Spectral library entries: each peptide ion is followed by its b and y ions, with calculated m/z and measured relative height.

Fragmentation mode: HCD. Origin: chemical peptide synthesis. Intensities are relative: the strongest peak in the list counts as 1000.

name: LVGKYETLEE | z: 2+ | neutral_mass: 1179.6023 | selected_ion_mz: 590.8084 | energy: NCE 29
148.060(650)(y1)  213.160(450)(b2)  277.103(170)(y2)
398.276(120)(b4)  690.382(160)(b6)  791.430(390)(b7)
904.514(310)(b8)  968.457(1000)(y8)  1033.556(190)(b9)
1067.526(160)(y9)

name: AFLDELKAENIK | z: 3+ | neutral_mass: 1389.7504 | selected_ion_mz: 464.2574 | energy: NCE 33
147.113(440)(y1)  219.113(300)(b2)  260.197(90)(y2)
332.197(20)(b3)  351.711(60)(y6 2+)  374.240(100)(y3)
408.253(140)(y7 2+)  472.774(160)(y8 2+)  503.282(110)(y4)
530.288(680)(y9 2+)  574.320(530)(y5)  586.830(1000)(y10 2+)
660.364(210)(y11 2+)  702.414(410)(y6)  815.499(200)(y7)
944.541(100)(y8)  1059.568(170)(y9)

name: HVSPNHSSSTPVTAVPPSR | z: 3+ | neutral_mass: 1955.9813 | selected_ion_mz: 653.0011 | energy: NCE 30
228.632(80)(y4 2+)  237.135(300)(b2)  336.664(150)(b6 2+)
380.180(140)(b7 2+)  423.696(150)(b8 2+)  456.257(1000)(y4)
462.269(150)(y9 2+)  517.736(160)(b10 2+)  535.262(50)(b5)
555.325(200)(y5)  615.797(170)(b12 2+)  626.362(220)(y6)
666.321(60)(b13 2+)  672.321(40)(b6)  701.839(200)(b14 2+)
711.870(60)(y14 2+)  727.410(590)(y7)  751.373(50)(b15 2+)
826.478(130)(y8)  860.934(190)(y17 2+)  923.531(560)(y9)
1034.465(180)(b10)  1111.611(60)(y11)  1198.643(60)(y12)
1285.675(70)(y13)

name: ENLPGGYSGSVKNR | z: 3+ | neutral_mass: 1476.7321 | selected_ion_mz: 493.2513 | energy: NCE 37
175.119(180)(y1)  244.093(750)(b2)  258.666(20)(y4 2+)
289.162(130)(y2)  302.182(20)(y5 2+)  330.693(70)(y6 2+)
357.177(50)(b3)  374.209(240)(y7 2+)  417.257(250)(y3)
455.741(110)(y8 2+)  484.251(200)(y9 2+)  512.762(590)(y10 2+)
516.325(130)(y4)  561.289(710)(y11 2+)  603.357(160)(y5)
617.831(20)(y12 2+)  660.379(580)(y6)  747.411(1000)(y7)
910.474(140)(y8)  967.496(270)(y9)  1024.517(740)(y10)
1121.570(30)(y11)

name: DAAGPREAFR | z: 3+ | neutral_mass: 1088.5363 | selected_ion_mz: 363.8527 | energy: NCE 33
175.119(590)(y1)  187.071(210)(b2)  322.187(70)(y2)
339.688(40)(y5 2+)  388.214(150)(y6 2+)  393.224(140)(y3)
416.725(550)(y7 2+)  452.243(1000)(y8 2+)  487.762(120)(y9 2+)
522.267(210)(y4)

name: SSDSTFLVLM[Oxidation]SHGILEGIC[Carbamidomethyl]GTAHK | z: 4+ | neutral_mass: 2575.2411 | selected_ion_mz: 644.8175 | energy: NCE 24
147.113(77)(y1)  175.071(615)(b2)  290.098(385)(b3)
377.130(231)(b4)  513.278(231)(y5)  542.929(77)(y15 3+)
543.274(231)(y10 2+)  580.624(385)(y16 3+)  613.647(692)(y17 3+)
651.341(615)(y18 3+)  673.309(539)(y6)  700.364(1000)(y19 3+)
734.047(539)(y20 3+)  740.372(77)(y14 2+)  763.057(539)(y21 3+)
801.400(923)(y22 3+)  813.890(231)(y15 2+)  830.410(231)(y23 3+)
843.414(231)(y8)  870.432(846)(y16 2+)  919.966(846)(y17 2+)
972.457(77)(y9)  976.508(539)(y18 2+)  1050.042(77)(y19 2+)

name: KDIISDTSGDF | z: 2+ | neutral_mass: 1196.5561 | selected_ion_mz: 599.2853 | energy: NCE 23
166.086(1000)(y1)  244.129(120)(b2)  281.113(340)(y2)
338.135(90)(y3)  357.213(250)(b3)  425.167(150)(y4)
470.297(760)(b4)  516.746(100)(b10 2+)  526.214(90)(y5)
557.329(160)(b5)  641.241(60)(y6)  672.356(140)(b6)
728.273(310)(y7)  773.404(190)(b7)  841.357(80)(y8)
860.436(190)(b8)  917.457(240)(b9)  1032.484(960)(b10)

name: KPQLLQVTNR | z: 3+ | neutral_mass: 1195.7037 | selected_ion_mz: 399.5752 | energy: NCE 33
175.119(540)(y1)  177.610(10)(b3 2+)  195.608(30)(y3 2+)
226.155(250)(b2)  289.162(180)(y2)  290.694(10)(b5 2+)
354.214(220)(b3)  390.210(1000)(y3)  467.298(870)(b4)
489.278(970)(y4)  580.382(530)(b5)  617.337(280)(y5)
708.440(160)(b6)  730.421(20)(y6)

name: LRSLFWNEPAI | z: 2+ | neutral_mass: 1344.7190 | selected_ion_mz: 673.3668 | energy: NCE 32
132.102(60)(y1)  203.139(160)(y2)  270.192(60)(b2)
300.192(810)(y3)  402.232(20)(b6 2+)  429.234(80)(y4)
459.253(40)(b7 2+)  470.309(80)(b4)  523.775(70)(b8 2+)
617.377(300)(b5)  803.456(220)(b6)  917.499(350)(b7)
1046.542(1000)(b8)  1214.632(110)(b10)

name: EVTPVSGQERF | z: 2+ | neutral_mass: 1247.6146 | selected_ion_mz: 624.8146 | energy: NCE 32
166.086(30)(y1)  229.118(210)(b2)  322.187(40)(y2)
330.166(50)(b3)  451.230(50)(y3)  460.235(350)(y8 2+)
510.759(150)(y9 2+)  579.289(30)(y4)  636.310(160)(y5)
723.342(770)(y6)  822.410(220)(y7)  919.463(1000)(y8)
1020.511(260)(y9)